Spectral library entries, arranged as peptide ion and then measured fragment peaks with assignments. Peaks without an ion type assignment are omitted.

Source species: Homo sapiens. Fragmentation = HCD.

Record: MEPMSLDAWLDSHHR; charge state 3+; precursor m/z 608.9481
102.056 / 26 <imm E>
104.054 / 57 <imm M>
110.072 / 41 <imm H>
159.093 / 56 <imm W>
175.120 / 86 <y1+>
233.096 / 100 <a2+>
261.092 / 61 <b2+>
268.640 / 9 <y4++>
312.180 / 31 <y2+>
326.152 / 9 <y5++>
387.189 / 11 <internal SLDA>
449.236 / 9 <y3+>
475.735 / 9 <y7++>
511.256 / 19 <y8++>
522.252 / 41 <y13+++>
536.272 / 52 <y4+>
544.244 / 19 <internal PMSLD>
568.767 / 21 <y9++>
615.282 / 12 <internal PMSLDA>
625.313 / 19 <y10++>
651.299 / 54 <y5+>
659.824 / 11 <y11-H2O++>
668.827 / 47 <y11++>
734.348 / 30 <y12++>
764.385 / 47 <y6+>
773.868 / 8 <y13-H2O++>
782.874 / 27 <y13++>
783.372 / 38 <y13++ isotope>
950.466 / 28 <y7+>
1021.499 / 25 <y8+>
1136.531 / 20 <y9+>
Est. probability: 99%

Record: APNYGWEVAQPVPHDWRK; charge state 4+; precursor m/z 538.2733
110.072 / 7 <imm H>
129.103 / 5 <y1-H2O+>
143.119 / 4 <internal VA-CO>
159.093 / 13 <imm W>
169.135 / 43 <internal PV-CO>
171.114 / 6 <internal VA>
197.130 / 17 <internal PV>
200.104 / 29 <internal AQ>
207.126 / 4 <internal PH-CO>
212.105 / 14 <internal PN>
235.121 / 31 <internal PH>
244.110 / 7 <internal GW>
253.096 / 5 <internal HD>
278.116 / 3 <internal NY>
283.142 / 3 <b3+>
299.175 / 4 <internal VAQ>
343.190 / 5 <internal WR>
350.148 / 19 <internal PHD>
371.196 / 27 <y5++>
375.169 / 13 <internal PNY>
410.718 / 13 <y6-H2O++>
418.211 / 6 <a4+>
419.723 / 100 <y6++>
432.191 / 6 <internal PNYG>
446.207 / 7 <b4+>
449.218 / 5 <internal VPHD>
471.287 / 4 <y3-H2O+>
475.234 / 3 <a5+>
486.201 / 5 <b5-NH3+>
489.297 / 89 <y3+>
503.229 / 9 <b5+>
517.784 / 32 <y8++>
546.271 / 4 <internal PVPHD>
572.808 / 10 <y9-H2O++>
573.306 / 25 <y9-NH3++>
604.325 / 28 <y4+>
617.335 / 7 <y10++>
661.314 / 5 <a6+>
666.868 / 3 <y11++>
667.369 / 3 <y11++ isotope>
672.281 / 12 <b6-NH3+>
689.304 / 17 <b6+>
692.332 / 6 <internal PHDWR>
741.385 / 10 <y5+>
747.315 / 5 <internal PNYGWE>
790.358 / 4 <a7+>
800.343 / 5 <b7-H2O+>
801.328 / 18 <b7-NH3+>
818.352 / 44 <b7+>
838.438 / 85 <y6+>
899.410 / 3 <b8-H2O+>
900.397 / 11 <b8-NH3+>
917.422 / 14 <b8+>
937.508 / 5 <y7+>
1034.560 / 33 <y8+>
Est. probability: 99%

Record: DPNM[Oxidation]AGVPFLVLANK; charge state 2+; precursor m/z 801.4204
129.103 / 8 <y1-H2O+>
147.113 / 4 <y1+>
185.092 / 4 <a2+>
195.077 / 4 <b2-H2O+>
212.103 / 5 <internal PN>
261.156 / 17 <y2+>
309.121 / 4 <b3-H2O+>
327.131 / 20 <b3+>
332.193 / 28 <y3+>
333.122 / 7 <internal NM[Oxidation]A>
358.216 / 6 <internal PFL>
359.138 / 5 <internal PNM[Oxidation]>
445.275 / 43 <y4+>
456.157 / 8 <b4-H2O+>
474.165 / 29 <b4+>
481.205 / 6 <b5-CH4SO+>
545.208 / 32 <b5+>
602.225 / 7 <b6+>
637.294 / 16 <b7-CH4SO+>
657.431 / 5 <y6+>
701.295 / 43 <b7+>
901.551 / 100 <y8+>
1057.652 / 36 <y10+>
1128.687 / 19 <y11+>
1129.683 / 23 <y11+ isotope>
Est. probability: 99%

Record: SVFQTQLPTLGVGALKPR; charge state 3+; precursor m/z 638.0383
143.118 / 2 <internal LG-CO>
159.113 / 54 <a2+>
171.113 / 5 <internal LG>
175.119 / 9 <y1+>
181.097 / 2 <internal PT-H2O>
183.149 / 12 <internal LP-CO>
187.108 / 26 <b2+>
187.144 / 3 <internal TL-CO>
197.129 / 3 <internal TL-H2O>
199.107 / 4 <internal PT>
211.144 / 24 <internal LP>
212.103 / 4 <internal QT-H2O>
214.154 / 9 <internal QL-CO>
215.138 / 3 <internal TL>
230.113 / 36 <internal QT>
242.150 / 5 <internal QL>
272.171 / 10 <y2+>
276.134 / 43 <internal FQ>
321.206 / 8 <y6++>
325.186 / 2 <internal TQL-H2O>
334.174 / 4 <b3+>
343.197 / 11 <internal TQL>
369.216 / 4 <internal PTLG>
377.184 / 5 <internal FQT>
399.249 / 4 <y8++>
400.268 / 5 <y3+>
468.279 / 3 <internal PTLGV>
505.241 / 4 <internal FQTQ>
513.355 / 5 <y4+>
545.843 / 4 <y11-H2O++>
554.845 / 69 <y11++>
584.388 / 4 <y5+>
611.389 / 32 <y12++>
641.407 / 43 <y6+>
675.405 / 23 <y13++>
717.435 / 5 <y14-NH3++>
725.937 / 16 <y14++>
726.445 / 18 <y14++ isotope>
740.475 / 10 <y7+>
780.969 / 5 <y15-H2O++>
781.462 / 11 <y15-NH3++>
789.970 / 5 <y15++>
797.500 / 44 <y8+>
804.422 / 4 <b7+>
863.506 / 11 <y16++>
910.579 / 14 <y9+>
1011.639 / 10 <y10+>
1108.683 / 100 <y11+>
1221.767 / 12 <y12+>
1349.816 / 3 <y13+>
Est. probability: 99%

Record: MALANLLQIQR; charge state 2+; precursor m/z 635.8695
101.071 / 6 <imm Q>
104.053 / 33 <imm M>
157.134 / 15 <internal AL-CO>
175.090 / 54 <a2+>
175.119 / 24 <y1+>
185.128 / 19 <internal AL>
186.087 / 7 <internal AN>
200.140 / 4 <internal NL-CO>
203.085 / 100 <b2+>
228.135 / 7 <internal NL>
242.151 / 4 <internal LQ>
256.165 / 7 <internal ALA>
299.171 / 22 <internal LAN>
303.178 / 19 <y2+>
316.169 / 53 <b3+>
370.209 / 4 <internal QIQ>
412.256 / 5 <internal LANL>
416.261 / 18 <y3+>
484.220 / 17 <b5-NH3+>
544.321 / 45 <y4+>
614.333 / 6 <b6+>
626.869 / 4 <precursor-H2O++>
657.404 / 91 <y5+>
770.487 / 40 <y6+>
884.530 / 93 <y7+>
938.545 / 6 <y8-NH3+>
955.567 / 73 <y8+>
1051.630 / 4 <y9-NH3+>
1068.643 / 31 <y9+>
1139.700 / 5 <y10+>
Est. probability: 99%